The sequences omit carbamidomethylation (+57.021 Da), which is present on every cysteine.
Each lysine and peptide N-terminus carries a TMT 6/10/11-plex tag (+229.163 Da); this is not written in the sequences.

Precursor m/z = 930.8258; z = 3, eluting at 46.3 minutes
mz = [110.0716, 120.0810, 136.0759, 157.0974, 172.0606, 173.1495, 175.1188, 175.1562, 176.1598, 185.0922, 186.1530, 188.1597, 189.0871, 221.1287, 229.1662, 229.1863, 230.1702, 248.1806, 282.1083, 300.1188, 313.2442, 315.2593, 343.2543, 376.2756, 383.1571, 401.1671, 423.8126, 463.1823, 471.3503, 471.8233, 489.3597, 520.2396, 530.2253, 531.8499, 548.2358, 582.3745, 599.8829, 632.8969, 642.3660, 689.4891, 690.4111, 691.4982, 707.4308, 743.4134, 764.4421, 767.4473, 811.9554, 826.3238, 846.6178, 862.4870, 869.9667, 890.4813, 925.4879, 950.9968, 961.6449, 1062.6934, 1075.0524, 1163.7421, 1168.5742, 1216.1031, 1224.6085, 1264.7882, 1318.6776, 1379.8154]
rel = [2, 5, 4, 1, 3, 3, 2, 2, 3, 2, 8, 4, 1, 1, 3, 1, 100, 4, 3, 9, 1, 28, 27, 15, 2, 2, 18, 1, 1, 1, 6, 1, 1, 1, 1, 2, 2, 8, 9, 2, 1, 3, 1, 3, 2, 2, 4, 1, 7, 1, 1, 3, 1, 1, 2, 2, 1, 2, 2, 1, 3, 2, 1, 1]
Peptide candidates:
1. IPSDTFYDNEDTTTDKLK (prob. 99%)
Formula: C115[13C]12H199N24[15N]3O42 | Theoretical neutral mass: 2789.4580 Da | Mass error: -0.9 ppm | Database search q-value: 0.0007 | Order not fixed by the main ion series: P2-D4, Y7-D8, N9-E10
What each peak is:
m/z 230.1702: cleaved tag
m/z 315.2593: a1+
m/z 343.2543: b1+
m/z 423.8126: y3++
m/z 376.2756: y1+
m/z 300.1188: internal PSD
m/z 642.3660: b4+
m/z 632.8969: y7++
m/z 846.6178: y3+
m/z 489.3597: y2+
m/z 120.0810: immonium F
m/z 136.0759: immonium Y
m/z 811.9554: y10++
m/z 1224.6085: y17++
m/z 743.4134: b5+
m/z 282.1083: internal PSD-H2O
m/z 890.4813: b6+
m/z 1062.6934: y5+
m/z 961.6449: y4+
m/z 1264.7882: y7+
m/z 1168.5742: b8+
m/z 185.0922: internal PS
m/z 401.1671: internal PSDT
m/z 1163.7421: y6+
m/z 582.3745: y6++
m/z 1379.8154: y8+
m/z 862.4870: a6+
m/z 690.4111: y8++
m/z 531.8499: y5++
m/z 1075.0524: y14++
m/z 950.9968: y12++
m/z 548.2358: internal PSDTF
m/z 1216.1031: y17-NH3++
m/z 471.3503: y2-H2O+
m/z 157.0974: internal PS-CO

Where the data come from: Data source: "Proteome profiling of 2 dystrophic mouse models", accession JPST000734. The sample derives from Mus musculus. Experimental condition: strain: C57BL/6 background; material: tibialis anterior muscle; health: mixed: healthy and Duchenne muscular dystrophy models; multiplexed genotypes: wild type, mdx, mdx52 (3 mice each); fraction: IEF fraction 21. The peptides come from proteins digested with trypsin. MS/MS on Q Exactive, fragmentation by HCD.